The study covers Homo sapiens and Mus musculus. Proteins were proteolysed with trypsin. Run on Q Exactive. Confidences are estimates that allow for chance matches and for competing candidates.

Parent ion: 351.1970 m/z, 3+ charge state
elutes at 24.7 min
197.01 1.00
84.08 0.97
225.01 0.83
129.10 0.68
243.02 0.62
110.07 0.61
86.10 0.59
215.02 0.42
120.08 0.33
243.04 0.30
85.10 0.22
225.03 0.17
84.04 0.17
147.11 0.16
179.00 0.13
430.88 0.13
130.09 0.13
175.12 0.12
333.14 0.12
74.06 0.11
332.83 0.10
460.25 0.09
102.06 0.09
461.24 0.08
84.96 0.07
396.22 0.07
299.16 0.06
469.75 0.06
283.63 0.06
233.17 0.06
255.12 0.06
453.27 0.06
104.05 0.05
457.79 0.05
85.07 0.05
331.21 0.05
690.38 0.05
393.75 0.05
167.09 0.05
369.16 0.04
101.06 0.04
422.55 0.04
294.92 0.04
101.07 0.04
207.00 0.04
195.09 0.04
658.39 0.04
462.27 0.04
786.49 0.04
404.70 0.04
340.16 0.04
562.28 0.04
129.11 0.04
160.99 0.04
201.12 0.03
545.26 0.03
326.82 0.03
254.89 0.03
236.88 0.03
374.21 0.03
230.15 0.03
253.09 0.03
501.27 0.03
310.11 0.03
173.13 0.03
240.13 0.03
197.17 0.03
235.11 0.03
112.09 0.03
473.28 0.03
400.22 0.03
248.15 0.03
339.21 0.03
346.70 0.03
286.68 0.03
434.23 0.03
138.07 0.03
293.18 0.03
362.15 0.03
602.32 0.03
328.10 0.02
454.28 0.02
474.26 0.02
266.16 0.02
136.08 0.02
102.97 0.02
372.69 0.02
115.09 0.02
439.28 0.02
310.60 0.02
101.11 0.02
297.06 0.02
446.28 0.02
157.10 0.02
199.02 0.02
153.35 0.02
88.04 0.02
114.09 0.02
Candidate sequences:
* LFTKQTGEK	confident
Mods: none; Molecular formula: C47H78N12O15; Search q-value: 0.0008; Species: Homo sapiens
Peak annotations: [(74.06, "y1++"), (84.04, "imm(E-H2O)"), (84.08, "imm(K-NH3)"), (86.10, "imm(L/I)"), (101.07, "imm(Q)"), (101.11, "imm(K)"), (102.06, "imm(E)"), (120.08, "imm(F)"), (129.10, "y1-H2O"), (130.09, "y1-NH3"), (147.11, "y1"), (167.09, "y3++"), (233.17, "a2"), (396.22, "y7++"), (434.23, "y4"), (461.24, "y8-NH3++"), (469.75, "y8++"), (473.28, "b4-NH3"), (545.26, "y5-NH3"), (562.28, "y5"), (690.38, "y6")]